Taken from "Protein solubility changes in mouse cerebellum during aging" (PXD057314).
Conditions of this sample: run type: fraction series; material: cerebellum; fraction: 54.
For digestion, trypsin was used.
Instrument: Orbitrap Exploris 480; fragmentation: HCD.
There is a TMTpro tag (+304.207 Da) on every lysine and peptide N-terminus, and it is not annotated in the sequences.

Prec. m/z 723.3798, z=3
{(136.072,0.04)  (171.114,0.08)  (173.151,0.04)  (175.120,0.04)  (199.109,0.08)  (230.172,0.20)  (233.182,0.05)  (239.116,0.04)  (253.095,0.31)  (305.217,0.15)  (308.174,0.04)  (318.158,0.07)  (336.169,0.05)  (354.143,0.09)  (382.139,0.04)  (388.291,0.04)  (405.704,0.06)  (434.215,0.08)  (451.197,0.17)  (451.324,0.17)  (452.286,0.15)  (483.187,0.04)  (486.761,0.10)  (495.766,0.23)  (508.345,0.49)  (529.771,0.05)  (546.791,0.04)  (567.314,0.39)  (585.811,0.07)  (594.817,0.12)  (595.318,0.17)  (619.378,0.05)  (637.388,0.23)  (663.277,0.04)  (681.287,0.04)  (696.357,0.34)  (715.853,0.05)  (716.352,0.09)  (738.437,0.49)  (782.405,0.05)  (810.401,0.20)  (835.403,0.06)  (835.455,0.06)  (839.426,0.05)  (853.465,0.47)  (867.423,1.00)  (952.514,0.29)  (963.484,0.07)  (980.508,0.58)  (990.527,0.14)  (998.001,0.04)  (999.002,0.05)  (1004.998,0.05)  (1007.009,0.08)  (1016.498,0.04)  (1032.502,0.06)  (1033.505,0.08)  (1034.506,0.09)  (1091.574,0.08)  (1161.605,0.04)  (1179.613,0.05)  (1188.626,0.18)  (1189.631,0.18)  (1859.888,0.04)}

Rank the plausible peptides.
FDENGLPTHDTEGK (99%)

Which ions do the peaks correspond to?
451.324 y1; 508.345 y2; 637.388 y3; 738.437 y4; 853.465 y5; 990.527 y6; 495.766 y6++; 1091.574 y7; 1188.626 y8; 594.817 y8++; 452.286 b1; 567.314 b2; 696.357 b3; 810.401 b4; 867.423 b5; 980.508 b6; 715.853 b10++; 619.378 y3-H2O; 835.455 y5-H2O; 486.761 y6-H2O++; 585.811 y8-H2O++; 963.484 b6-NH3; 782.405 a4; 839.426 a5; 952.514 a6; 171.114 int(GL); 199.109 int(PT); 239.116 int(TH); 253.095 int(HD); 318.158 int(PTH-H2O); 336.169 int(PTH); 354.143 int(THD); 451.197 int(PTHD); 483.187 int(HDTE); 681.287 int(PTHDTE); 305.217 cleaved tag; 595.318 y8++ isotope; 1189.631 y8 isotope

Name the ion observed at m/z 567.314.
The peak at m/z 567.314 is b2: the first 2 residues (FD), charge 1+.

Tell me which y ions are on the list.
y1, y2, y3, y4, y5, y6, y7 and y8.

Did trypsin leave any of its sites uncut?
Count: 0.

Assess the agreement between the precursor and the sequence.
We calculate m/z 723.3754, so the error is +6.1 ppm.